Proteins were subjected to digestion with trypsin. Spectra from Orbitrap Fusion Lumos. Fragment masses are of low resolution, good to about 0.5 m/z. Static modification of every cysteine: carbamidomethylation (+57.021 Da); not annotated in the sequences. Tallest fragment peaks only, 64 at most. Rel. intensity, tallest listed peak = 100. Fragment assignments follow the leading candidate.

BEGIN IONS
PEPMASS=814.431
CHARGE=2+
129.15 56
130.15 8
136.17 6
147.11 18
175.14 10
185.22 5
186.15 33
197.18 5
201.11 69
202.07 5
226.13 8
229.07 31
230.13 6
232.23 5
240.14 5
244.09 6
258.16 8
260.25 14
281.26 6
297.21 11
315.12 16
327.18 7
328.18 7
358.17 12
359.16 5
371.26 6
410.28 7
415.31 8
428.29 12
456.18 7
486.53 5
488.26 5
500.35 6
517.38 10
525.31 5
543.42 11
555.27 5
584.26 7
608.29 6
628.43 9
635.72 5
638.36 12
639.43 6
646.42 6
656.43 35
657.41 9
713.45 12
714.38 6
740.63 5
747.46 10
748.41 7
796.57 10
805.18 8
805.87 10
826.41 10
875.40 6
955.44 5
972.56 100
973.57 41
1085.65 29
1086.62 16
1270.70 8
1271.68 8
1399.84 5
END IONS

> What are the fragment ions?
[(129.15, "y_1-18"), (147.11, "y_1"), (201.11, "a_2"), (229.07, "b_2"), (260.25, "y_2"), (358.17, "b_3"), (371.26, "y_3-18"), (415.31, "b_4"), (500.35, "y_4-17"), (517.38, "y_4"), (525.31, "b_5-18"), (543.42, "b_5"), (628.43, "a_6 or y_5-18"), (638.36, "b_6-18"), (646.42, "y_5"), (656.43, "b_6"), (657.41, "b_6 iso1"), (747.46, "y_6"), (875.40, "y_7"), (955.44, "y_8-17"), (972.56, "y_8"), (973.57, "y_8 iso1"), (1085.65, "y_9"), (1086.62, "y_9 iso1"), (1270.70, "y_11"), (1399.84, "y_12")]

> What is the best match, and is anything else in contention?
DIEGKLPQTEQELK 99%

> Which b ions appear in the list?
b2, b3, b4, b5 and b6.

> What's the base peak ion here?
m/z: 972.56 | Ion: y_8 | Description: the last 8 residues (PQTEQELK), charge 1+

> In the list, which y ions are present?
y1, y2, y4, y5, y6, y7, y8, y9, y11 and y12.

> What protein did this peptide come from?
Structural maintenance of chromosomes protein 4 (SMC4, Q9NTJ3), residues 543 to 556.